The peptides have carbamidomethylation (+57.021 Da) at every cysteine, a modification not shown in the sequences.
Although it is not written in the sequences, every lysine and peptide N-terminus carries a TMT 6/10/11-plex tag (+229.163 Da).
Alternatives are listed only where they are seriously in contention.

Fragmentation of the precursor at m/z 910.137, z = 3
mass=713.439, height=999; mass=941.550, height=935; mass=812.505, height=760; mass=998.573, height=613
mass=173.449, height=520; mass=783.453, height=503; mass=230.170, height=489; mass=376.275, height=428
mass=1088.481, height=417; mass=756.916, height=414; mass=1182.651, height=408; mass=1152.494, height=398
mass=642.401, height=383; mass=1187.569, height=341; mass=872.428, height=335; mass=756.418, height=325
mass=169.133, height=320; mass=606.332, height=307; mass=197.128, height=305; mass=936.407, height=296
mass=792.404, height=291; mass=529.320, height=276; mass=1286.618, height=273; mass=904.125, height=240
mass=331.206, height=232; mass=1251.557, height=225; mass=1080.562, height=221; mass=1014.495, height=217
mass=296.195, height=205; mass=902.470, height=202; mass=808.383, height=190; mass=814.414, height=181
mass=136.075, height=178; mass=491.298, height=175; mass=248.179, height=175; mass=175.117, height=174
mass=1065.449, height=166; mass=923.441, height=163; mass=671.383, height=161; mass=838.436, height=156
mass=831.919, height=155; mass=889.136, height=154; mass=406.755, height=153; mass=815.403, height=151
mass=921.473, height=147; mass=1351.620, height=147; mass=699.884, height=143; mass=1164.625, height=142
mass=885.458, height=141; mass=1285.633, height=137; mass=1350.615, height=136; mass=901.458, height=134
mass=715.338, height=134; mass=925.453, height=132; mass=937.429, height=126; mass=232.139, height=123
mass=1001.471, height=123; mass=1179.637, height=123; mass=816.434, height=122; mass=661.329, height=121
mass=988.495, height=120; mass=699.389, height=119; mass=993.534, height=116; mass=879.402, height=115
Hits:
1. DAILAVEGPSPVVVSEGANTM[Oxidation]DVGR 99%
PTMs: oxidation on M21
Calculated mass: 2727.3952 Da
Explained intensity: 50%
Cleavages seen: 16 of 24
Observed mass: 2727.389 Da
Residues whose order the peaks leave open: D1-I3, P9-S10, P11-V12, A18-D22
Peak assignments: 713.439 b5+; 941.550 b7+; 812.505 b6+; 998.573 b8+; 230.170 tag ion; 1182.651 b10+; 1152.494 y11+; 642.401 b4+; 169.133 internal PV-CO; 197.128 internal PV; 936.407 y9+; 529.320 b3+; 904.125 p-H2O+++; 331.206 y3+; 1251.557 y12+; 296.195 internal PVV; 808.383 y16-H2O++; 175.117 y1+; 1065.449 y10+; 815.403 y8-CH4SO+; 1351.620 y13+ 13C; 1164.625 b10-H2O+; 1350.615 y13+; 232.139 y2+; 879.402 y8+

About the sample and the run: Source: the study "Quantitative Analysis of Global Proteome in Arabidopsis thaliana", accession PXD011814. Sample source (organism): Arabidopsis thaliana. Liquid nitrogen grinding, urea lysis, TCA precipitation, trypsin digestion, TMT 6-plex labelling, high pH RP-HPLC into 18 fractions, nanoLC-MS/MS on Q Exactive with EASY-nLC 1000. Sample details: material: seedling. Peptides were produced with trypsin as the protease. Measured on Q Exactive (HCD).